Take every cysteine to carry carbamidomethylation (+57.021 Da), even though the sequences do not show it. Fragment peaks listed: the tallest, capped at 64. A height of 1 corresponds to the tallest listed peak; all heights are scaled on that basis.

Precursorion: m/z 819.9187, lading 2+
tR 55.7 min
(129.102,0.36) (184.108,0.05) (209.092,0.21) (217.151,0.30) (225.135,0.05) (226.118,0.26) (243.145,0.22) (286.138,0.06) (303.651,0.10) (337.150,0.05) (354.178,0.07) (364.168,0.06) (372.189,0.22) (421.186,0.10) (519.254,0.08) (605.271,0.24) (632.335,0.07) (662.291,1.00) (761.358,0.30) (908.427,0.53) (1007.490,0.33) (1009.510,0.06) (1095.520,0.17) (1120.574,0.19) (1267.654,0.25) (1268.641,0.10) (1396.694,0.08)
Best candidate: NKEFIVFVGPSGCGK [0.99]
Calculated mass: 1637.8236 Da | Mass error: -0.4 ppm | Share of listed intensity explained: 80% | Backbone bonds with an ion: 10 of 14 | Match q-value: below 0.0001 | Organism: Streptococcus mutans | Order taken from the database: N1-K2, P10-S11, C13-K15
Peak annotations: 364.17 y3, 421.19 y4, 605.27 y6, 662.29 y7, 761.36 y8, 908.43 y9, 1007.49 y10, 1120.57 y11, 1267.65 y12, 1396.69 y13, 243.15 b2, 372.19 b3, 519.25 b4, 632.34 b5, 129.10 y1-H2O, 225.14 b2-H2O, 226.12 b2-NH3, 354.18 b3-H2O

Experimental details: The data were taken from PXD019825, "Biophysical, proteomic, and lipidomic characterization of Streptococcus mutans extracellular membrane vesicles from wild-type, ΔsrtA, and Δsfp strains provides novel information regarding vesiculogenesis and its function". organism=Streptococcus mutans serotype C. Experimental condition: material: cytoplasmic membrane; medium: Terleckyj defined medium; genotype: srtA deletion. Proteins were proteolysed with trypsin. Which instrument? Q Exactive HF.